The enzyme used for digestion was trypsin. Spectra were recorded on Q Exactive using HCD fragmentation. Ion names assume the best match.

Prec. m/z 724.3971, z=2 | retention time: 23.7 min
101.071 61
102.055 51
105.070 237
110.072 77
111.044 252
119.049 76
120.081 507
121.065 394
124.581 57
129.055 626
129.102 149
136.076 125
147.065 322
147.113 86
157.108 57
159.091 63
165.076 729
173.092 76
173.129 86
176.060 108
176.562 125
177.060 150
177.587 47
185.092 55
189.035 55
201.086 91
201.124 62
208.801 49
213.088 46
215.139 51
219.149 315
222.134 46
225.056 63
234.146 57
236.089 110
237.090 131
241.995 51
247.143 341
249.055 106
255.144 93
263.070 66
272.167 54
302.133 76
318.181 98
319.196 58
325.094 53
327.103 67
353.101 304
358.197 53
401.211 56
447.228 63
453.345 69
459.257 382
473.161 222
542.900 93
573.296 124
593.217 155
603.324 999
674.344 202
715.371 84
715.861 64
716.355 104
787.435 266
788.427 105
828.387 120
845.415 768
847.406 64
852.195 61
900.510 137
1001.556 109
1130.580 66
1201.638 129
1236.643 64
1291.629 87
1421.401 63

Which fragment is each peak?
y1 = 147.11; y2 = 234.15; y5 = 459.26; y6 = 573.30; y7 = 674.34; y8 = 787.44; y9 = 900.51; y10 = 1001.56; y12 = 1201.64; b2 = 247.14; b3 = 318.18; b4 = 447.23; y1-18 = 129.10; a2 = 219.15; int AET = 302.13; immonium E = 102.06; immonium F = 120.08

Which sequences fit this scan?
VFAETLLTNPGASK
Certainty: almost certain, 99%
Alternatives: -

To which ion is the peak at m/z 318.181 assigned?
m/z 318.181 is due to b3, that is, the first 3 residues (VFA), charge 1+.

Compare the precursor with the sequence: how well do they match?
Computed m/z 724.3932, giving +5.4 ppm error.

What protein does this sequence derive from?
Fasciclin-like arabinogalactan protein 1 (FLA1, Q9FM65, Arabidopsis thaliana), residues 198 to 211; the same sequence is also encoded elsewhere (other genes: 4).